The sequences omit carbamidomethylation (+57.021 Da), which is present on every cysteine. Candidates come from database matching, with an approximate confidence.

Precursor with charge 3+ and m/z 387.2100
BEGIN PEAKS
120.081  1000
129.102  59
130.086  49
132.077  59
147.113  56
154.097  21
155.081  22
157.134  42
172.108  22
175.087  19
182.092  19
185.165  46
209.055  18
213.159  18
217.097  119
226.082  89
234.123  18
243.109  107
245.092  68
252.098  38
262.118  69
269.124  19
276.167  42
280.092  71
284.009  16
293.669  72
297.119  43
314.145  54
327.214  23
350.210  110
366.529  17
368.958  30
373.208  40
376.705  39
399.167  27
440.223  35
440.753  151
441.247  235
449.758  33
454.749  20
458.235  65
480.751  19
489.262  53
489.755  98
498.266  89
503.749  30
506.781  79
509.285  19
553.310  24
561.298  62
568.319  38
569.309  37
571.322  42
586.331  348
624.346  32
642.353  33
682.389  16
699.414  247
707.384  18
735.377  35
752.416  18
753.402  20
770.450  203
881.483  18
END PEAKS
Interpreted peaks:
immonium F	120.08
y1-H2O	129.10
y1-NH3	130.09
y1	147.11
a2	234.12
internal NQ	243.11
b2-NH3	245.09
b2	262.12
y5++	293.67
internal NQA	314.15
internal LGR	327.21
y6++	350.21
y3	373.21
internal GRPE	440.22
y8-H2O++	440.75
y8-NH3++	441.25
y8++	449.76
y9++	506.78
y5-H2O	568.32
y5-NH3	569.31
y5	586.33
y6-NH3	682.39
y6	699.41
y7	770.45
y8-NH3	881.48
Leading candidate: FNQALGRPEK
How sure: 0.90
Also possible: none close
Modifications: none
Bond coverage: 7 of 9
Protein match: Ubiquitin carboxyl-terminal hydrolase 25 (USP25, Q9UHP3)
Residues: 379-388
Protein's organism: Homo sapiens
Measured neutral mass: 1158.608 Da

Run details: Taxon: Homo sapiens. Precursors were fragmented using HCD.